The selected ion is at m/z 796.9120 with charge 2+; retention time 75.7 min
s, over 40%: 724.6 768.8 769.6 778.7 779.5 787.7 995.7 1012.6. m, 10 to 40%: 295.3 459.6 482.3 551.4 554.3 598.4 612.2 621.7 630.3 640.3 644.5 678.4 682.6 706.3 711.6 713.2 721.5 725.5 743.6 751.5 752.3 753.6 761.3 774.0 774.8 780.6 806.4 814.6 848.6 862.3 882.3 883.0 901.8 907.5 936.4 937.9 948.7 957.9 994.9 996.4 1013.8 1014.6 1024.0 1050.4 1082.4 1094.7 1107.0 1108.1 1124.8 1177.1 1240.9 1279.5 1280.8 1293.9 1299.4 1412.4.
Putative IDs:
#1 NPTWVLLEEC[Carbamidomethyl]GLR[Label:13C(6)], 0.99
Chemical formula: C64[13C]6H111N19O21S; Backbone bonds with an ion: 6 of 12; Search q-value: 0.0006; From protein: Gasdermin-D (Gsdmd, Q9D8T2); Organism: Mus musculus; Measured neutral mass: 1591.809 Da; Order not fixed by the main ion series: N1-T3, E9-R13
Peak labels:
295.3 → b3-H2O
482.3 → b4-NH3
598.4 → b5
640.3 → y5
711.6 → b6
751.5 → y6-H2O
769.6 → y6
787.7 → parent-H2O++
995.7 → y8
1094.7 → y9
1280.8 → y10

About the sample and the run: The biological source of the sample is Mus musculus. Sample details: strain: TtT/GF; material: cultured cells; silac mix: vehicle (light) and SB431542 TGFβ receptor I inhibitor (heavy); fraction: fraction 4. Digested with trypsin. Acquisition instrument: LTQ Orbitrap. Fragment m/z values are accurate only to about 0.5.